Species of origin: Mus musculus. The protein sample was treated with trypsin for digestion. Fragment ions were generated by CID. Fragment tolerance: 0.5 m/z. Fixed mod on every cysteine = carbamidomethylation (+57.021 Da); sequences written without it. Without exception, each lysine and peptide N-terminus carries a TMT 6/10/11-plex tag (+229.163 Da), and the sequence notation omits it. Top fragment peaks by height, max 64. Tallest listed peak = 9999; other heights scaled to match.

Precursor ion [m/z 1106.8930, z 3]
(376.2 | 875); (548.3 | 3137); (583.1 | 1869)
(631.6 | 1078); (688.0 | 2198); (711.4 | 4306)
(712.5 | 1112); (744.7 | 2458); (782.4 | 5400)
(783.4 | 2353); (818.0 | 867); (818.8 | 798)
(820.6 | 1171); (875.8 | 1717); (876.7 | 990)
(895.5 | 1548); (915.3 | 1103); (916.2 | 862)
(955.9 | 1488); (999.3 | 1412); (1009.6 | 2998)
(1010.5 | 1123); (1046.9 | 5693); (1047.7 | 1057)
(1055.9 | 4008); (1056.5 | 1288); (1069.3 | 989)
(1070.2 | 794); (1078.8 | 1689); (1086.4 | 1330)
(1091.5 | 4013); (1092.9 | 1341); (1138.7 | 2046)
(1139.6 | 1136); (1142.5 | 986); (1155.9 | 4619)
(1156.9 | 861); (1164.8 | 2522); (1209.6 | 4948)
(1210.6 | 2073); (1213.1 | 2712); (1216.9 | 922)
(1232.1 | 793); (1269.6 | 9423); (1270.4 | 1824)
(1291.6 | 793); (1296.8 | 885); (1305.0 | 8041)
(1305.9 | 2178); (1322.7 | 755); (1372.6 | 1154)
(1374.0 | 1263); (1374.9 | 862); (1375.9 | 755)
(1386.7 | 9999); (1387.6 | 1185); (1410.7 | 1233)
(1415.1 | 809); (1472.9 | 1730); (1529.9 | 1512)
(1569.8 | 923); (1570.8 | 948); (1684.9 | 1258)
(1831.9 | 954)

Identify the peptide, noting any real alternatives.
1. AHLGIVSQEPILFDCSIAENIAYGDNSR (99%)

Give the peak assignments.
376.2	y3
548.3	y5
583.1	b9++
631.6	b10++
688.0	b11++
711.4	y6
712.5	y6 iso1
744.7	b12++
782.4	y7
783.4	y7 iso1
818.0	b13++
820.6	b6
875.8	b14++
895.5	y8
955.9	b15++
999.3	b16++
1009.6	y9
1010.5	y9 iso1
1046.9	b17-H2O++
1055.9	b17++
1069.3	y19-H2O++
1091.5	b18++
1138.7	y10
1139.6	y10 iso1
1142.5	y20++
1155.9	b19++
1164.8	b9
1209.6	y11
1210.6	y11 iso1
1213.1	b20++
1269.6	b21++
1305.0	b22++
1322.7	y12
1415.1	b24++
1569.8	y14
1570.8	y14 iso1
1684.9	y15
1831.9	y16

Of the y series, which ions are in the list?
y3, y5, y6, y7, y8, y9, y10, y11, y12, y14, y15, y16 and y20.